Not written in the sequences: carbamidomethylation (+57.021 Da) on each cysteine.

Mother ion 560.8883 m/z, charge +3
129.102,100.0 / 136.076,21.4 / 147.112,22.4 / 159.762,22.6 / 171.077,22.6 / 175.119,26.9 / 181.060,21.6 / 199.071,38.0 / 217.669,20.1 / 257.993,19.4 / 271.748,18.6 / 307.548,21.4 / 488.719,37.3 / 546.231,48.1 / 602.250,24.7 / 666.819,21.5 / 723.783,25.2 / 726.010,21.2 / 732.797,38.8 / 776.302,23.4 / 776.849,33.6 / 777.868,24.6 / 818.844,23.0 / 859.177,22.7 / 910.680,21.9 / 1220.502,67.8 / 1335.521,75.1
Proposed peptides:
1. ESEDEDEEEEERR (99%)
Formula: C63H97N19O35
Monoisotopic mass: 1679.6394 Da
Precursor error: +2.2 ppm
Backbone bonds with an ion: 7 of 12
From protein: Transmembrane protein 132E (TMEM132E, Q6IEE7)
Protein positions: 567-579
Taxon: Homo sapiens
Order not shown by the fragments: E7-R12
Assignments:
129.102,100.0 <none> / 136.076,21.4 <none> / 147.112,22.4 <none> / 159.762,22.6 <none> / 171.077,22.6 <none> / 175.119,26.9 <y1> / 181.060,21.6 <none> / 199.071,38.0 <b2-H2O> / 217.669,20.1 <none> / 257.993,19.4 <none> / 271.748,18.6 <none> / 307.548,21.4 <none> / 488.719,37.3 <y7²⁺> / 546.231,48.1 <y8²⁺> / 602.250,24.7 <none> / 666.819,21.5 <none> / 723.783,25.2 <y11-H2O²⁺> / 726.010,21.2 <none> / 732.797,38.8 <y11²⁺> / 776.302,23.4 <y12²⁺> / 776.849,33.6 <none> / 777.868,24.6 <none> / 818.844,23.0 <none> / 859.177,22.7 <none> / 910.680,21.9 <none> / 1220.502,67.8 <y9> / 1335.521,75.1 <y10>

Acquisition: In terms of species, the sample is from Homo sapiens. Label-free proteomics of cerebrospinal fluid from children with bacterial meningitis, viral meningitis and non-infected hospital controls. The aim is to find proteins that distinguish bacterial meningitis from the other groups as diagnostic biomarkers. Sample conditions: material: cerebrospinal fluid. Enzyme used for proteolysis: trypsin. What were the spectra measured on? Q Exactive. The software merged each recognised isotope cluster into one peak at charge 1.